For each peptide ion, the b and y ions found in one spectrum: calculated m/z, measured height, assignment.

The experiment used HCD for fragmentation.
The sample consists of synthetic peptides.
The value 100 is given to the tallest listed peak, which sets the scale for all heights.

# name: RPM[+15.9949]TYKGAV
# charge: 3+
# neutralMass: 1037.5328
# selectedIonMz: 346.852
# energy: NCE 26
254.161	100% (b2+)
118.086	37% (y1+)
374.240	30% (y4+)
537.303	25% (y5+)
461.234	22% (b8++)
665.308	21% (b5+)
201.102	15% (b3++)
502.244	11% (b4+)
425.716	9% (b7++)
401.197	9% (b3+)
638.351	5% (y6+)
189.123	4% (y2+)

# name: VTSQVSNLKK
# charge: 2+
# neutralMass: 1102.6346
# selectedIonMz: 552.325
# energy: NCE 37
903.526	100% (y8+)
589.367	75% (y5+)
688.435	74% (y6+)
201.123	59% (b2+)
1004.573	37% (y9+)
275.208	27% (y2+)
147.113	24% (y1+)
816.494	24% (y7+)
452.267	23% (y8++)
502.790	19% (y9++)
502.335	12% (y4+)
388.292	11% (y3+)
416.214	11% (b4+)
408.751	5% (y7++)
515.282	3% (b5+)
829.441	1% (b8+)
479.272	1% (b9++)

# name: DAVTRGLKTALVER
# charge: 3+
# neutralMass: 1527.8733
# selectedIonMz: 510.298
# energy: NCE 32
671.912	100% (y12++)
587.351	91% (y5+)
688.399	84% (y6+)
516.314	81% (y4+)
622.378	66% (y11++)
403.230	50% (y3+)
187.071	41% (b2+)
841.489	41% (b8+)
713.394	38% (b7+)
471.772	34% (b9++)
175.119	26% (y1+)
304.162	12% (y2+)
507.291	12% (b10++)
707.430	8% (y13++)
408.751	8% (y7++)
286.140	8% (b3+)
816.494	7% (y7+)
613.367	5% (b12++)
543.289	5% (b5+)
571.854	5% (y10++)
344.703	5% (y6++)
258.661	5% (y4++)
493.803	4% (y9++)
563.833	3% (b11++)
294.179	3% (y5++)
986.599	2% (y9+)
421.248	2% (b8++)
387.187	2% (b4+)
300.659	1% (b6++)

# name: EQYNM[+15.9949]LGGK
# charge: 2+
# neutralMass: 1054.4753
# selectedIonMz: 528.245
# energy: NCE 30
798.381	100% (y7+)
261.156	80% (y3+)
635.318	75% (y6+)
374.240	46% (y4+)
521.275	30% (y5+)
204.134	24% (y2+)
258.108	22% (b2+)
399.694	22% (y7++)
147.113	12% (y1+)
926.440	1% (y8+)
463.724	1% (y8++)

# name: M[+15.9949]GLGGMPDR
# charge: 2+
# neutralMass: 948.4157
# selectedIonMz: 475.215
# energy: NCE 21
632.282	100% (y6+)
318.148	46% (b3+)
387.199	24% (y3+)
205.064	22% (b2+)
575.261	17% (y5+)
745.366	11% (y7+)
802.388	9% (y8+)
563.232	6% (b6+)
518.239	5% (y4+)
175.119	5% (y1+)
373.187	1% (y7++)

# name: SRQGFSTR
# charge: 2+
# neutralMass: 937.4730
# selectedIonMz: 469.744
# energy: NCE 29
695.347	100% (y6+)
175.119	45% (y1+)
567.289	38% (y5+)
663.321	23% (b6+)
576.289	22% (b5+)
764.369	20% (b7+)
244.140	18% (b2+)
363.199	10% (y3+)
276.167	7% (y2+)
510.267	7% (y4+)
372.199	6% (b3+)
348.177	5% (y6++)
429.220	5% (b4+)
426.228	3% (y7++)

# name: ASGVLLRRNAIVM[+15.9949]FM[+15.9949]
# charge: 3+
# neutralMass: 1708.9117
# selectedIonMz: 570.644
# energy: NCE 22
772.940	100% (b14++)
699.406	98% (b13++)
166.053	63% (y1+)
313.122	41% (y2+)
625.888	27% (b12++)
776.429	26% (y13++)
576.354	14% (b11++)
819.945	11% (y14++)
698.384	8% (y11++)
460.157	8% (y3+)
159.076	7% (b2+)
641.842	3% (y10++)
747.918	2% (y12++)
315.166	2% (b4+)
519.812	1% (b10++)
484.293	1% (b9++)
216.098	1% (b3+)

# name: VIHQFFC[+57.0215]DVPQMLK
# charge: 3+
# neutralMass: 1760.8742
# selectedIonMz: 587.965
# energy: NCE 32
616.349	100% (y5+)
1047.472	27% (b8+)
625.346	24% (b5+)
308.678	19% (y5++)
772.414	18% (b6+)
478.277	16% (b4+)
830.444	14% (y7+)
391.237	12% (y3+)
350.219	10% (b3+)
715.417	10% (y6+)
147.113	9% (y1+)
990.475	8% (y8+)
524.239	6% (b8++)
260.197	5% (y2+)
386.711	4% (b6++)
519.296	4% (y4+)
213.160	3% (b2+)
1146.540	3% (b9+)
932.445	2% (b7+)
495.741	1% (y8++)

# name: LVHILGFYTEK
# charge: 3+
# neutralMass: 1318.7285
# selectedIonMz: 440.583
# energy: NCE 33
350.219	100% (b3+)
540.266	64% (y4+)
377.203	63% (y3+)
147.113	36% (y1+)
633.408	30% (b6+)
744.356	27% (y6+)
463.303	26% (b4+)
276.155	16% (y2+)
857.440	12% (y7+)
970.524	11% (y8+)
270.637	10% (y4++)
780.477	10% (b7+)
576.387	8% (b5+)
554.295	8% (y9++)
687.335	6% (y5+)
344.171	5% (y5++)

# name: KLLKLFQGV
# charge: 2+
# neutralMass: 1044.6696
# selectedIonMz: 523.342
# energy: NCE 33
804.498	100% (y7+)
917.582	55% (y8+)
355.270	42% (b3+)
691.414	39% (y6+)
175.108	38% (y2+)
242.186	32% (b2+)
743.518	22% (b6+)
871.576	22% (b7+)
118.086	22% (y1+)
303.166	18% (y3+)
483.365	16% (b4+)
928.598	14% (b8+)
596.449	12% (b5+)
450.235	12% (y4+)
563.319	8% (y5+)
436.292	6% (b7++)
464.803	5% (b8++)
372.263	5% (b6++)